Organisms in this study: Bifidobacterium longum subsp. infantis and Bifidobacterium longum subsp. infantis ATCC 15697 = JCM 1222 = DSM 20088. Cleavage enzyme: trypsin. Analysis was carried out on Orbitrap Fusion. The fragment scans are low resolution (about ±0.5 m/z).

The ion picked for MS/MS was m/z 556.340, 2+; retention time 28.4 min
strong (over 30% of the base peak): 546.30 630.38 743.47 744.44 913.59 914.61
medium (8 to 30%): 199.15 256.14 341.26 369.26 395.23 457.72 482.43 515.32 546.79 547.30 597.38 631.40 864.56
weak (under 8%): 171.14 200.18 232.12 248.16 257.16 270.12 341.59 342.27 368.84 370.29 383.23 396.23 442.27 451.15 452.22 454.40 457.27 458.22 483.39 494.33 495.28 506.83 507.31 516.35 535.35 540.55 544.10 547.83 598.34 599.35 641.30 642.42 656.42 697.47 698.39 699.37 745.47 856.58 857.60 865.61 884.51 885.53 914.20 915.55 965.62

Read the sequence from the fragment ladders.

The precursor's neutral mass is 1110.665 Da, given m/z 556.340 and charge 2+.

Beginning at water plus a proton (19.018), read the y ions from the C-terminus:
y2 248.16: +229.14 = a gap that could be D + N, or K/Q + T
y(n) 515.32: +267.16 = a gap, not read here
y(n) 630.38: +115.06 = D
y(n) 743.47: +113.09 = L/I
y(n) 856.58: +113.11 = L/I
y(n) 913.59: +57.01 = G
End of the y ladder to MH+: 198.08 = a gap that could be P + T, or V + V

Take a proton (1.007) as the start and read the b series from the N-terminus:
b2 199.15: +198.14 = a gap that could be P + T, or V + V
b3 256.14: +56.99 = G
b4 369.26: +113.12 = L/I
b5 482.43: +113.17 = L/I
b6 597.38: +114.95 = D
b(n) 864.56: +267.18 = a gap, not read here
b(n) 965.62: +101.06 = T
Taking water and the last b ion from MH+ leaves 128.04 = K/Q

Sequence with mass gaps: <198.14>GLLD<267.18>T(K/Q). Read L as L or I.

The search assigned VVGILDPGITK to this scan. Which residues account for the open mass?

198.14 = VV (calculated 198.137)
267.18 = PGI (calculated 267.158)
Whole peptide: calculated 1110.665 Da, measured 1110.665.

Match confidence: high, 99%
Annotation:
171.14: a2
199.15: b2
248.16: y2
256.14: b3
341.26: a4
369.26: b4
370.29: b4 13C
454.40: a5
457.72: y9²⁺
482.43: b5
483.39: b5 13C
506.83: y10²⁺
515.32: y5
516.35: y5 13C
597.38: b6
630.38: y6
631.40: y6 13C
743.47: y7
744.44: y7 13C
856.58: y8
857.60: y8 13C
864.56: b9
865.61: b9 13C
913.59: y9
965.62: b10